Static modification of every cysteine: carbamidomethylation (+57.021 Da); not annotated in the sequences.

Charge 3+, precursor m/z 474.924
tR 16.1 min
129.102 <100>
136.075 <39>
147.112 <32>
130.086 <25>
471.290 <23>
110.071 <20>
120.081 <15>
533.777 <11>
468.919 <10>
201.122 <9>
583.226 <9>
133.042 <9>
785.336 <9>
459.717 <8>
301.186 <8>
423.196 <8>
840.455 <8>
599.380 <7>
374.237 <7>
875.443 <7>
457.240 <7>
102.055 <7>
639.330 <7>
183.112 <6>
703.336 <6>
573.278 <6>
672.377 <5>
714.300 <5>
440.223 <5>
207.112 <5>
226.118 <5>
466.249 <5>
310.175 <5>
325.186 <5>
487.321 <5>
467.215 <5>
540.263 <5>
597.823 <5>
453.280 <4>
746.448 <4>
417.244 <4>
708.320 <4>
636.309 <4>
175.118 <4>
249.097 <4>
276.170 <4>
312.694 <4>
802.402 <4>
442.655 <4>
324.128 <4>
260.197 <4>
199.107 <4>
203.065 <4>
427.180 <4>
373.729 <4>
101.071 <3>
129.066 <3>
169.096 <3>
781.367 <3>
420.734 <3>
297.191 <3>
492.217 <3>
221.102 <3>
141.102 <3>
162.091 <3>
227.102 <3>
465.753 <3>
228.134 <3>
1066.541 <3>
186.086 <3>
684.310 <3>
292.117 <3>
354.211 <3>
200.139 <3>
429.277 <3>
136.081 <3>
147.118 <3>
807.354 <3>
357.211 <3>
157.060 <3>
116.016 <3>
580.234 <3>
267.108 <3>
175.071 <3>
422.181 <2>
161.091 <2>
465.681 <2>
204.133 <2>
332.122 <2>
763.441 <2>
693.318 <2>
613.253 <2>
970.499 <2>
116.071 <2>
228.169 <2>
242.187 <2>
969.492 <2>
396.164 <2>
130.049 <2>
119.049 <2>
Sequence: EVKPESEHINLK
Estimated confidence: 99%
Mods: none
Calculated mass: 1421.7514 Da
Share of listed intensity explained: 44%
Bonds covered: 9 of 11
Peak assignments: 102.055 (a1) | 110.071 (immonium H) | 129.102 (y1-H2O) | 130.086 (y1-NH3) | 147.112 (y1) | 201.122 (a2) | 242.187 (y2-H2O) | 260.197 (y2) | 312.694 (y5^2) | 357.211 (b3) | 374.237 (y3) | 420.734 (y7^2) | 459.717 (b8-H2O^2) | 468.919 (parent-H2O^3) | 487.321 (y4) | 533.777 (y9^2) | 573.278 (b10-H2O^2) | 580.234 (int(PESEH)) | 597.823 (y10^2) | 693.318 (int(PESEHI)) | 781.367 (b7-H2O) | 840.455 (y7) | 969.492 (y8) | 970.499 (y8+i) | 1066.541 (y9)

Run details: In terms of species, the sample is from Actinia fragacea. Sample details: extract: SDT buffer protein extract, trypsin digest. Peptides were generated by digestion with trypsin. Mass spectrometer: Q Exactive HF.